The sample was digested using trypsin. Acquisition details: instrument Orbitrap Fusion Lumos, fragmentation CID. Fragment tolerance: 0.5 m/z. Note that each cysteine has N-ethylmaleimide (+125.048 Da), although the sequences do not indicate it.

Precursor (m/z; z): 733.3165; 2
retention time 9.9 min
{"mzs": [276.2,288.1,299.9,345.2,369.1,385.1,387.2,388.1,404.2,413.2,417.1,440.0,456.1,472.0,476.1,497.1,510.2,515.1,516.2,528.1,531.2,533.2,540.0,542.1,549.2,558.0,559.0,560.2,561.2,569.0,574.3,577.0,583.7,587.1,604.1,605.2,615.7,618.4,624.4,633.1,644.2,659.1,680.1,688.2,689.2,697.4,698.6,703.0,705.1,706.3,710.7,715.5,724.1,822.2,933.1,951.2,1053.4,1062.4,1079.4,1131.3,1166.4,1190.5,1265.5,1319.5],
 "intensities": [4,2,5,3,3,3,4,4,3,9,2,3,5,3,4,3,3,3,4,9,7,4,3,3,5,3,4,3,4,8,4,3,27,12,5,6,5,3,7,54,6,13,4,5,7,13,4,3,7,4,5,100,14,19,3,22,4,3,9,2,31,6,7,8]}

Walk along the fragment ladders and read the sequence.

Charge 2+ and m/z 733.3165 put the neutral mass of the precursor at 1464.618 Da.

y ladder as read from the C-terminus, with water plus a proton (19.018) as the base:
y2 276.2: +257.2 = possibly A + W, or E + K/Q, or R + T (order not shown)
y3 413.2: +137.0 = H
y4 528.1: +114.9 = D
y5 659.1: +131.0 = M
y6 822.2: +163.1 = Y
y7 951.2: +129.0 = E
y8 1079.4: +128.2 = K/Q
y9 1166.4: +87.0 = S
y10 1265.5: +99.1 = V
From the end of the y ladder to the whole peptide (MH+): 200.1 = possibly A + E, or L/I + S, or T + V (order not shown)

b ladder, starting at 1.007 for a proton, read from the N-terminus:
b? 387.2: +386.2 = a stretch that the mass alone does not identify
b? 515.1: +127.9 = K/Q
b? 644.2: +129.1 = E
b? 1053.4: +409.2 = a stretch that the mass alone does not identify
b? 1190.5: +137.1 = H
b? 1319.5: +129.0 = E
MH+ less water exceeds the last b ion by 128.1, corresponding to K/Q

What the steps support is (200.1 Da)VS(K/Q)EYMDHE(K/Q); they leave the rest open.

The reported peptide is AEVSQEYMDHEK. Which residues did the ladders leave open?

AE accounts for the 200.1 gap (calc. 200.080).
Calculated mass 1464.619 Da; observed 1464.618 Da.

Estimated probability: 99%
Identified fragments:
633.1  y10++
1166.4  y9
583.7  y9++
951.2  y7
822.2  y6
724.1  p-H2O++
659.1  y5
528.1  y4
413.2  y3
1079.4  y8
1319.5  b11
1265.5  y10
1190.5  b10
644.2  b6
476.1  y7++
276.2  y2
1053.4  b9
387.2  b4
1062.4  y8-NH3
515.1  b5
369.1  b4-H2O
510.2  y4-H2O
497.1  b5-H2O